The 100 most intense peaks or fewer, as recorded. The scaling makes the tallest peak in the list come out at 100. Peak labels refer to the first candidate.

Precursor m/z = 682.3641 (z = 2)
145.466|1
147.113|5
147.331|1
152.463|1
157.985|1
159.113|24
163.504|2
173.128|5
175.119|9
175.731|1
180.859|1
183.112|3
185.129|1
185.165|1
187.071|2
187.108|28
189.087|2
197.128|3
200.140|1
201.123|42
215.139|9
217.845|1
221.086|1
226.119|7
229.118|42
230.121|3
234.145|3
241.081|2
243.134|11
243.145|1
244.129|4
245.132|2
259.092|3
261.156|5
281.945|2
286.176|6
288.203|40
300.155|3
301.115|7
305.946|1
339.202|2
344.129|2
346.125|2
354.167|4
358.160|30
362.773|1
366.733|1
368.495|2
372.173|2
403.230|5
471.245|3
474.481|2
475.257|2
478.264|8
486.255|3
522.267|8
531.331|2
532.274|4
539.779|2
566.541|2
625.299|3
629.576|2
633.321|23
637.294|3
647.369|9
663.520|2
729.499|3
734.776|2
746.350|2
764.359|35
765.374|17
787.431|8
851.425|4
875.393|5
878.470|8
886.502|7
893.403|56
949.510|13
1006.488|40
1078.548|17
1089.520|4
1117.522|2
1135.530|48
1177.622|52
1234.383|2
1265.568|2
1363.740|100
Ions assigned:
y1	147.11
a2	159.11
b2	187.11
y2-H2O	243.15
y2-NH3	244.13
y2-NH3 iso1	245.13
y2	261.16
b3	286.18
internal VEA	300.16
y8²⁺	475.26
b5	486.26
y4	522.27
y9²⁺	539.78
y5	637.29
y7	878.47
y8	949.51
y9	1078.55
y10	1177.62
Best candidate: SVVEALKDNFNK - 99%
Modified residues: none; Chemical formula: C60H98N16O20; Precursor mass error: -0.5 ppm; Matched intensity: 22%; Protein match: Ribosome-recycling factor, mitochondrial (Mrrf, Q9D6S7); Protein positions: 94-105; Species: Mus musculus; Neutral mass: 1362.714 Da; Order not fixed by the main ion series: S1-V2, L6-K7, N9-F10

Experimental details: In terms of species, the sample is from Mus musculus. Proteolysis: trypsin. The peptides were measured on Q Exactive HF. Processing: isotope clusters collapsed and converted to charge 1; other peaks left as measured.